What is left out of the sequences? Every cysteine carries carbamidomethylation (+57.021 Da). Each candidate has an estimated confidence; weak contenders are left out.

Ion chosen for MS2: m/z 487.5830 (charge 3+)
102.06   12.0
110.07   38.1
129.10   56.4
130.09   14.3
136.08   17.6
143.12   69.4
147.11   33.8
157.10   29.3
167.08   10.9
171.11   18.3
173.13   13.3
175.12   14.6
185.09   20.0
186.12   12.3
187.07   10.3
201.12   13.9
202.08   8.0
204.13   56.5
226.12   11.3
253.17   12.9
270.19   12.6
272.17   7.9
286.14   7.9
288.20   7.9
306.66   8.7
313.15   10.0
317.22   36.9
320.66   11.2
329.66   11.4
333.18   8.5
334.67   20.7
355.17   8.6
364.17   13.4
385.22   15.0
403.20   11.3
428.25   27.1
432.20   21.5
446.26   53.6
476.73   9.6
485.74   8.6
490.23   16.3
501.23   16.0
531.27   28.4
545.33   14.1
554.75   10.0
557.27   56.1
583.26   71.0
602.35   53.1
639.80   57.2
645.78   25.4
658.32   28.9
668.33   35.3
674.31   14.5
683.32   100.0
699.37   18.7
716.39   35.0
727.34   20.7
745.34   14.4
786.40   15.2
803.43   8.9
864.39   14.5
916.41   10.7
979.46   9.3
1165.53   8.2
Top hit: LRN(deam)GDTSNGVELGK (very strong)
Chemical formula: C59H101N19O24; Precursor error: +0.3 ppm; Matched intensity: 54%; Bonds covered: 11 of 13; Protein: ATP-dependent Clp protease ATP-binding subunit ClpX (clpX, Q7N0L4); Taxon: Photorhabdus laumondii; Residues the ladder does not order: L1-R2, G4-D5
Peaks accounted for:
y1+ 147.11
y2+ 204.13
y3+ 317.22
y4+ 446.26
y5+ 545.33
y6+ 602.35
y7+ 716.39
y8+ 803.43
b2+ 270.19
b3+ 385.22
b5+ 557.27
b6+ 658.32
b6++ 329.66
b7+ 745.34
b9+ 916.41
y1-H2O+ 129.10
y1-NH3+ 130.09
y2-H2O+ 186.12
y4-H2O+ 428.25
y7-NH3+ 699.37
y8-NH3+ 786.40
b2-NH3+ 253.17
b6-H2O++ 320.66
b7-H2O+ 727.34
b7-H2O++ 364.17
internal LG-CO 143.12
internal GV 157.10
internal LG 171.11
internal SN 202.08
internal GVE 286.14
imm. E 102.06

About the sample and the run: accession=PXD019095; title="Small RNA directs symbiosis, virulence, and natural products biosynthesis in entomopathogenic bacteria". Species of origin: Photorhabdus laumondii. The protease here was trypsin. Source instrument: Q Exactive.